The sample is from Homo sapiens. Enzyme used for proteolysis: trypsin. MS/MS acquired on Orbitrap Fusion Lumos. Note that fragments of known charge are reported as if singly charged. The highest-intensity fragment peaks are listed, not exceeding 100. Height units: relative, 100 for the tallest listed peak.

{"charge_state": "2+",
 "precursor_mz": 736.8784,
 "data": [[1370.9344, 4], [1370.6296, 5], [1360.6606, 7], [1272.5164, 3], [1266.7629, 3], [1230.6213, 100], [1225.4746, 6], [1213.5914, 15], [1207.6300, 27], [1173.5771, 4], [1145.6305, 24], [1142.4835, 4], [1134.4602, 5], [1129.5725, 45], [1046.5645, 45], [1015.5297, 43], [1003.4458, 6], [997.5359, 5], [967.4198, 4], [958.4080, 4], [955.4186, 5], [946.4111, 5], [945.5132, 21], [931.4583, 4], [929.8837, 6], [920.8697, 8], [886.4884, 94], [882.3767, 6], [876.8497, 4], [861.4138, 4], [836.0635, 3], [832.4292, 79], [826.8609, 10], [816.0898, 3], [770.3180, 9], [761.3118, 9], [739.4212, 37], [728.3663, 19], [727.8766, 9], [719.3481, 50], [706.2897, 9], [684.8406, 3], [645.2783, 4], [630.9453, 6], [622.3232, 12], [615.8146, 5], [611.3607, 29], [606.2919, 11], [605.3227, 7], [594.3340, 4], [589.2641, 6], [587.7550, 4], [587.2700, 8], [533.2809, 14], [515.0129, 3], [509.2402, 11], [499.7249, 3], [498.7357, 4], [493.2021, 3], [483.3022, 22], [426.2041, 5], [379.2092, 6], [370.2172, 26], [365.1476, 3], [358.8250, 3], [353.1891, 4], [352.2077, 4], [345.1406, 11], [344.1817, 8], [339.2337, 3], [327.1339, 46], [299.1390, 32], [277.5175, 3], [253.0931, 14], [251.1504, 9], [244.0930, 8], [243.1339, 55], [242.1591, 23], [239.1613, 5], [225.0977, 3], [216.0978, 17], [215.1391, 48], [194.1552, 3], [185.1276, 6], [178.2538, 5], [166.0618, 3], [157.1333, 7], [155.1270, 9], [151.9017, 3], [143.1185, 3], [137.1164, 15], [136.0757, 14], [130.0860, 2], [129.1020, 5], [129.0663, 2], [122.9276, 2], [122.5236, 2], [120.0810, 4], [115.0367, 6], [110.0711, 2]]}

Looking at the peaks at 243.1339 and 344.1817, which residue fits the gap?
The gap is 101.0478, which matches threonine (T), residue mass 101.0477.

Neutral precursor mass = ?
Taking the proton mass 1.00728 off the m/z and then multiplying by 2 gives 1471.742 Da.

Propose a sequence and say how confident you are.
LETNEFQQLQSK[+8.0142]
Reliability: 99%

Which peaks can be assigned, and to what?
120.0810 (immonium F); 137.1164 (y1-H2O); 155.1270 (y1); 215.1391 (a2); 216.0978 (internal TN); 242.1591 (y2); 243.1339 (b2); 244.0930 (internal NE); 344.1817 (b3); 345.1406 (internal ETN); 352.2077 (y3-H2O); 353.1891 (y3-NH3); 370.2172 (y3); 483.3022 (y4); 587.2700 (b5); 594.3340 (y5-NH3); 611.3607 (y5); 615.8146 (y10++); 727.8766 (precursor-H2O++); 728.3663 (precursor-NH3++); 739.4212 (y6); 886.4884 (y7); 1015.5297 (y8); 1129.5725 (y9); 1213.5914 (b10-H2O); 1230.6213 (y10)